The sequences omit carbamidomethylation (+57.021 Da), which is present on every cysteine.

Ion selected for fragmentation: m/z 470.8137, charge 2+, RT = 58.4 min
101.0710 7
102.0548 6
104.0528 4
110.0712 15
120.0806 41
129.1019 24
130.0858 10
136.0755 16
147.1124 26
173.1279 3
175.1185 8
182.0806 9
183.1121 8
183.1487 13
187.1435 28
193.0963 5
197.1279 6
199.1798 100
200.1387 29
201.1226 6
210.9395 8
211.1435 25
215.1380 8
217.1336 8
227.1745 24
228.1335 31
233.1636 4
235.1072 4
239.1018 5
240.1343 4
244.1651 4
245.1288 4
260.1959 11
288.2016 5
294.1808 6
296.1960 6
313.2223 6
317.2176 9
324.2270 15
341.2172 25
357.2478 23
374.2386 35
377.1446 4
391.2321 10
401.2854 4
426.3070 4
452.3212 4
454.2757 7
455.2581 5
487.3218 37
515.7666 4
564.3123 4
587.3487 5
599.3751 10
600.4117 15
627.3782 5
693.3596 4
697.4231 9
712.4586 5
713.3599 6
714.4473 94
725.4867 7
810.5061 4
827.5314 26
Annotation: y1 147.1124; y2 260.1959; y3 317.2176; y4 374.2386; y5 487.3218; y5++ 244.1651; y6 600.4117; y7 714.4473; y8 827.5314; b2 227.1745; b3 341.2172; y1-H2O 129.1019; y1-NH3 130.0858; y7-NH3 697.4231; y8-NH3 810.5061; a2 199.1798; a3 313.2223; internal LN-CO 200.1387; internal LN 228.1335
Suggested sequence: LLNIIGGLK - high
Modified residues: none; Elemental formula: C44H81N11O11; Monoisotopic mass: 939.6117 Da; Bonds covered: 8 of 8; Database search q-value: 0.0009; Source protein: Beta-hexosaminidase (LOC116287940, A0A6P8HD84); Position in protein: 378-386; Precursor neutral mass: 939.613 Da; Stretches of unproven order: none

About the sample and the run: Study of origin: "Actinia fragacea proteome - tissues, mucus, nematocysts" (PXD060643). The sample comes from Actinia fragacea. The sample: material: nematocysts; extract: SDT buffer protein extract, trypsin digest. Enzyme: trypsin. Data acquired on Q Exactive HF.